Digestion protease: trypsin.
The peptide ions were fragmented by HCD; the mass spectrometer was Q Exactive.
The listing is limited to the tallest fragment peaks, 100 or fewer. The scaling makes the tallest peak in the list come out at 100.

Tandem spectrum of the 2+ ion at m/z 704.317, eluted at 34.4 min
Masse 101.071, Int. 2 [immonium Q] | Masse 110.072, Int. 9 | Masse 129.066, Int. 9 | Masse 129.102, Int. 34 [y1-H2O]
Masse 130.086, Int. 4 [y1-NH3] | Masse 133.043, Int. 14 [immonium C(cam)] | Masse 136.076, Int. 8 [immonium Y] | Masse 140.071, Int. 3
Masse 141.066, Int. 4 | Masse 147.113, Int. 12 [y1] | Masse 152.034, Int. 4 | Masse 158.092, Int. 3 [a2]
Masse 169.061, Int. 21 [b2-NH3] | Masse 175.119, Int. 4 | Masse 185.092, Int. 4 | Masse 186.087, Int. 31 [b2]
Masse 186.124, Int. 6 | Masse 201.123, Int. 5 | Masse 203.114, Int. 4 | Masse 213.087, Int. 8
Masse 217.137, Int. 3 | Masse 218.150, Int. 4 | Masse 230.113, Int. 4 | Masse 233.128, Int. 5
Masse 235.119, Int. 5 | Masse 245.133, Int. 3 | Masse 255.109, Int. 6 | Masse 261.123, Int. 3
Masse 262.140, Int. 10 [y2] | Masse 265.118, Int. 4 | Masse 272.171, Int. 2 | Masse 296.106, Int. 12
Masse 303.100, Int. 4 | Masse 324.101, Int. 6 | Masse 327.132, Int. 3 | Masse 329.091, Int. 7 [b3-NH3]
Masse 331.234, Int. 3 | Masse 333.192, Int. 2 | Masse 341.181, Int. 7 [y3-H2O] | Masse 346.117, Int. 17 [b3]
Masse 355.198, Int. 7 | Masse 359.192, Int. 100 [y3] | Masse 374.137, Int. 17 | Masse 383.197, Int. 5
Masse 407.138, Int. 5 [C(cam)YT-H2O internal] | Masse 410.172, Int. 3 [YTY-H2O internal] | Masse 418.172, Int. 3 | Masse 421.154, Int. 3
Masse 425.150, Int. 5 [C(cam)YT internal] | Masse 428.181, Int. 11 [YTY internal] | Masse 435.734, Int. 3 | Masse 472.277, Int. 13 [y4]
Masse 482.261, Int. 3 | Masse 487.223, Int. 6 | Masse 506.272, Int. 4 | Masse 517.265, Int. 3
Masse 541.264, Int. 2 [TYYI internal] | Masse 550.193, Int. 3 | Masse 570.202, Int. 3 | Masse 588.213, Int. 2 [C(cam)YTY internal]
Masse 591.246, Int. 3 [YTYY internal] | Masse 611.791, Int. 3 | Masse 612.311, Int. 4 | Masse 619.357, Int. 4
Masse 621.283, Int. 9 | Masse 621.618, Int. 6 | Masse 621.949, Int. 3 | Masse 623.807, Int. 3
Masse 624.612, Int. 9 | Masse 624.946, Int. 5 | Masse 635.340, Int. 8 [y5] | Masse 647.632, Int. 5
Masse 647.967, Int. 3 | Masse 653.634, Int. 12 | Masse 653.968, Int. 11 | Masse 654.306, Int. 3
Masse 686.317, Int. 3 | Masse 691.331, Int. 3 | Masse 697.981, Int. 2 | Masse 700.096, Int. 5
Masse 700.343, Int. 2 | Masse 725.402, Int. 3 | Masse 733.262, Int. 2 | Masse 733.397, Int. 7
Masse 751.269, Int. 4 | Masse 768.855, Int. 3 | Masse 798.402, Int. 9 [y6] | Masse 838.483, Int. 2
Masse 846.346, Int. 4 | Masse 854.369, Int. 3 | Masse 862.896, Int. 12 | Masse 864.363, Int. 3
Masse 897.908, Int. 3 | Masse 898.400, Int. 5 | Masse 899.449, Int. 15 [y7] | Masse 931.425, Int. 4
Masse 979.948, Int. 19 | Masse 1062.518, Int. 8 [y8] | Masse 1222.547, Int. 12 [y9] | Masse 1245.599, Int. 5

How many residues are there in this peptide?
It contains 11 residues.

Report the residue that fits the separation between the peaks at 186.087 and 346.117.
The residue mass of cysteine (C) with carbamidomethylation is 160.031, which matches the gap of 160.030.

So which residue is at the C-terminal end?
Lysine [K].

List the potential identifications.
GQC(cam)YTYYIPDK
Estimated probability: 0.99

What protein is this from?
Uncharacterized protein (PSYICH_LOCUS10994, A0A9P0D3R4), residues 115 to 125.

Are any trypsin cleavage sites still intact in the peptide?
No site was missed.